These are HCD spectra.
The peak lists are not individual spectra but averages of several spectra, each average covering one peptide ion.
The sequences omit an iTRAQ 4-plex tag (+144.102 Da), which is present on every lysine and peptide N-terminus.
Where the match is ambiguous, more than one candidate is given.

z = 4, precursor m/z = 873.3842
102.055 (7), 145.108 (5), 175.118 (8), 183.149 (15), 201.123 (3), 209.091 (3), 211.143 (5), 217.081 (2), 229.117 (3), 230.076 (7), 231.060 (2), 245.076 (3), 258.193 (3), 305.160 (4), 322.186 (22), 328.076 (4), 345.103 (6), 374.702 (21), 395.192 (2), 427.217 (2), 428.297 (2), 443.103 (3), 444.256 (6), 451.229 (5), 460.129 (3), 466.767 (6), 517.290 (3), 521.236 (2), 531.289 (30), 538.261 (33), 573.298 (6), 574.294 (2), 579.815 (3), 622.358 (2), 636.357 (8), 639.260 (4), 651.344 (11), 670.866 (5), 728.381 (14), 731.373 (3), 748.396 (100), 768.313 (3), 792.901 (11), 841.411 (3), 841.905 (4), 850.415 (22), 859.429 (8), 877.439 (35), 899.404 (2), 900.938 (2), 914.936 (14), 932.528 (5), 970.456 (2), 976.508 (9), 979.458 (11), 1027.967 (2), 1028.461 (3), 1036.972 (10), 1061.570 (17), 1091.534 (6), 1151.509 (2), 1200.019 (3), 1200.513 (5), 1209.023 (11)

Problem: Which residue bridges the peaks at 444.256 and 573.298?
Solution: A residue mass of 129.043, that of glutamate (E), matches the observed gap of 129.042.

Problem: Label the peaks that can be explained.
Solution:
y1: 175.118
y2: 322.186
y3: 451.229
y4: 538.261
y5: 651.344
y6: 748.396
y6(2+): 374.702
y7: 877.439
y8: 976.508
y9: 1091.534
b1: 258.193
b3: 444.256
b4: 573.298
b6: 932.528
b6(2+): 466.767
b7: 1061.570
b7(2+): 531.289
b8(2+): 579.815
b9(2+): 636.357
b13(2+): 899.404
y2-NH3: 305.160
y4-NH3: 521.236
y6-NH3: 731.373
y7-H2O: 859.429
b10-H3PO4(2+): 670.866
b11-H3PO4(2+): 728.381
b12-H3PO4(2+): 792.901
b13-H3PO4(2+): 850.415
b14-H3PO4(2+): 914.936
b15-H3PO4(2+): 979.458
b16-H3PO4(2+): 1036.972
b18-H3PO4(2+): 1151.509
b19-H3PO4(2+): 1209.023
int PL-CO: 183.149
int IS: 201.123
int PL: 211.143
int ES: 217.081
int VE: 229.117
int DN: 230.076
int DD: 231.060
int DE: 245.076
int DND: 345.103
int EPIS: 427.217
int DNDD: 460.129
int PISEF: 574.294
Imm-E: 102.055
intact tag: 145.108

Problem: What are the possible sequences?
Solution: LGEESKEPLS[+79.9663]DEDEEDNDDVEPISEFR
Reliability: confident, 99%

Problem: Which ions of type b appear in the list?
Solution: b1, b3, b4, b6, b7, b8, b9 and b13.